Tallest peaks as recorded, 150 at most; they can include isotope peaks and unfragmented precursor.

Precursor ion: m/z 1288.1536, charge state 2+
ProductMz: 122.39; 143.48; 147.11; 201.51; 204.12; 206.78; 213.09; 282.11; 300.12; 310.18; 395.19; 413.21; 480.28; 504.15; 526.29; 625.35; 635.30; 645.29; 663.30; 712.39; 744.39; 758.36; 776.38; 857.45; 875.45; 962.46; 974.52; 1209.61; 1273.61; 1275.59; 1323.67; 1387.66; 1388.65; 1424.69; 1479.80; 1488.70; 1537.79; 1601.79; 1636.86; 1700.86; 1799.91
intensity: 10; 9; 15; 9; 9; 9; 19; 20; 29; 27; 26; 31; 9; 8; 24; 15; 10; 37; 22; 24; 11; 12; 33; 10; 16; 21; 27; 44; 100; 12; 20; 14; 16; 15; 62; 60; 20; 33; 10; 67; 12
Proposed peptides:
1. YSPDSIIVVLTNPVDAM(+15.99)TYAVYK: firm, 99%
Mods: oxidation on M17; Elemental formula: C118H183N25O37S; Precursor error: -0.0 ppm; Share of listed intensity explained: 76%; Source protein: Malate dehydrogenase (mdh, P49814); Position in protein: 114-136; Precursor neutral mass: 2574.293 Da; Residues the ladder does not order: Y1-I6, P13-D15, A16-M17, T18-Y19, A20-V21
Explained peaks: 1273.61 [y11]; 1700.86 [y15]; 1488.70 [y13]; 1209.61 [y11-CH4SO]; 645.29 [b6-H2O]; 776.38 [b7]; 1601.79 [y14]; 413.21 [internal PDSI]; 300.12 [internal SPD]; 310.18 [y2]; 974.52 [b9]; 526.29 [internal PDSII]; 663.30 [b6]; 962.46 [y8]; 282.11 [internal SPD-H2O]; 1323.67 [y12-CH4SO]; 1537.79 [y14-CH4SO]; 213.09 [internal PD]; 875.45 [b8]; 147.11 [y1]; 1387.66 [y12]; 1799.91 [y16]; 744.39 [y6]; 1636.86 [y15-CH4SO]; 857.45 [b8-H2O]; 635.30 [a6]; 480.28 [y4]

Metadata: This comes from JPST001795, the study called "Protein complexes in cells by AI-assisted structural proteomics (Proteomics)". The sample derives from Bacillus subtilis subsp. subtilis str. 168. The sample: strain: 168. enzyme=trypsin. Acquired on Q Exactive.